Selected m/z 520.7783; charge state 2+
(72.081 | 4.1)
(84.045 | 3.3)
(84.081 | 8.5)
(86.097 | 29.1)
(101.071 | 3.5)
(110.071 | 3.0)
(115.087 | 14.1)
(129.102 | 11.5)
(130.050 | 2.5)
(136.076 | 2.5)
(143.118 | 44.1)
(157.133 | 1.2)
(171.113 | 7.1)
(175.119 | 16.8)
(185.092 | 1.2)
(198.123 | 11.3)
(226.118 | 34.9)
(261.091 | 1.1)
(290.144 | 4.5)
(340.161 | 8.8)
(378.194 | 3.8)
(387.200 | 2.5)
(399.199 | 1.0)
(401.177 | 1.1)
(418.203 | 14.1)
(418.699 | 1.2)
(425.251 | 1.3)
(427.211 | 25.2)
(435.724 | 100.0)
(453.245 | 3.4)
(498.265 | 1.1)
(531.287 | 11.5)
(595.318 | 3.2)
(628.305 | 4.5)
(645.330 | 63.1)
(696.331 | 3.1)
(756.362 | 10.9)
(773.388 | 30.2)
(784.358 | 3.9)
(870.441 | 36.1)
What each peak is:
175.119  y1
290.144  y2
418.203  y3
531.287  y4
645.330  y5
773.388  y6
387.200  y6 2+
870.441  y7
435.724  y7 2+
171.113  b2
401.177  y3-NH3
628.305  y5-NH3
756.362  y6-NH3
378.194  y6-H2O 2+
427.211  y7-NH3 2+
143.118  a2
198.123  internal-PQ-CO
226.118  internal-PQ
340.161  internal-PQN
453.245  internal-LPQN
696.331  internal-PQNIQD
84.045  Imm-Q-NH3
86.097  Imm-L/I
101.071  Imm-Q
Putative peptide: GLPQNIQDR [almost certain, 99%]
Mods: none
Precursor mass error: +1.0 ppm
Share of listed intensity explained: 89%
Bonds covered: 7 of 8
Order not shown by the fragments: G1-L2

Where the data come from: Species in the dataset: Bos taurus and Ovis aries. The study profiles naturally occurring peptides in four traditional cheeses (two hard, two soft) to identify known bioactive sequences and compare proteolysis between the rind and the interior of each cheese. The rind and interior of each cheese were extracted separately in duplicate and analysed by peptidomics. Conditions of this sample: material: cheese; extract: water extract, Folch upper phase, C18 SPE peptides. The peptides come from proteins digested with trypsin. Mass spectrometer used: Q Exactive.